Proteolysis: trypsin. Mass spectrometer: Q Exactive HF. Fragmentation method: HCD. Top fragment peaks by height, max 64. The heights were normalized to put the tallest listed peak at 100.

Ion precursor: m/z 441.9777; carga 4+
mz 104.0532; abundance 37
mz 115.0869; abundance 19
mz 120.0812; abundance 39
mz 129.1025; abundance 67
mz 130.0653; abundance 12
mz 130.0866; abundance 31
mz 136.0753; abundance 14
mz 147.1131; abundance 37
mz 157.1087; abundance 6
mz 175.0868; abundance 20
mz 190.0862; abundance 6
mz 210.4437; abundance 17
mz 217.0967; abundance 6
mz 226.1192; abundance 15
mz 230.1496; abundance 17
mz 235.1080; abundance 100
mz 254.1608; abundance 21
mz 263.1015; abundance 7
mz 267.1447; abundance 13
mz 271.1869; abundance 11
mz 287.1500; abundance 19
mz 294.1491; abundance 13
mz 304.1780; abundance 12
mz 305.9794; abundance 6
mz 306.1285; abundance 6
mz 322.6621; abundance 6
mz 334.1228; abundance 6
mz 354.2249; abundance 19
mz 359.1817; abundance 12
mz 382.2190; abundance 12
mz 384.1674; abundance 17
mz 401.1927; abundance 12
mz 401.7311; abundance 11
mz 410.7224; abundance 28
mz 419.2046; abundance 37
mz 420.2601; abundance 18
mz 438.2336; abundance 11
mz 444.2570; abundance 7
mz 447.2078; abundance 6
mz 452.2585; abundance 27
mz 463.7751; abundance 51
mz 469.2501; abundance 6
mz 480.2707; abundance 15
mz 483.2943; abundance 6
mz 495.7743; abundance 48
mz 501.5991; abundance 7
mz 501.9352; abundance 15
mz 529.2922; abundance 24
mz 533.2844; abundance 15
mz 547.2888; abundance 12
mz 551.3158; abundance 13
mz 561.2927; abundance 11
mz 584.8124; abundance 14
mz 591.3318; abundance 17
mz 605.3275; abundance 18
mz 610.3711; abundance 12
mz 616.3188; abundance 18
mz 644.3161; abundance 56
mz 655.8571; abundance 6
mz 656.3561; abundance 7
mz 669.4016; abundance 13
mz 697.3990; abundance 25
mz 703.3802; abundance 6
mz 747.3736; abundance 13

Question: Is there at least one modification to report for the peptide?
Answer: Yes, this peptide has oxidation on M14.

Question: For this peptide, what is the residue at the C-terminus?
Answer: Lysine (K)

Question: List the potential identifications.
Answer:
#1 DFRPQMSTVRPGVM(+15.99)K 0.99

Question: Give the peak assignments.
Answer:
104.0532 → immonium M
120.0812 → immonium F
129.1025 → y1-H2O
130.0866 → y1-NH3
147.1131 → y1
226.1192 → int. PQ
230.1496 → y2-CH4SO
235.1080 → a2
254.1608 → int. RP
263.1015 → b2
294.1491 → y2
304.1780 → int. FR
322.6621 → b5^2+
382.2190 → int. RPQ
401.1927 → b3-H2O
401.7311 → y7^2+
419.2046 → b3
420.2601 → y8-CH4SO^2+
444.2570 → int. STVR
452.2585 → y8^2+
463.7751 → y9-CH4SO^2+
483.2943 → y5-CH4SO
495.7743 → y9^2+
501.5991 → y13^3+
529.2922 → y10-CH4SO^2+
547.2888 → y5
561.2927 → y10^2+
616.3188 → y11-H2O^2+
644.3161 → b5

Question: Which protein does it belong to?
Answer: Electron transfer flavoprotein subunit alpha (etfA3, Q18AQ5), residues 151 to 165.

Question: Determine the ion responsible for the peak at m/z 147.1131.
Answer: m/z 147.1131 represents y1, namely the last residue (K), charge 1+.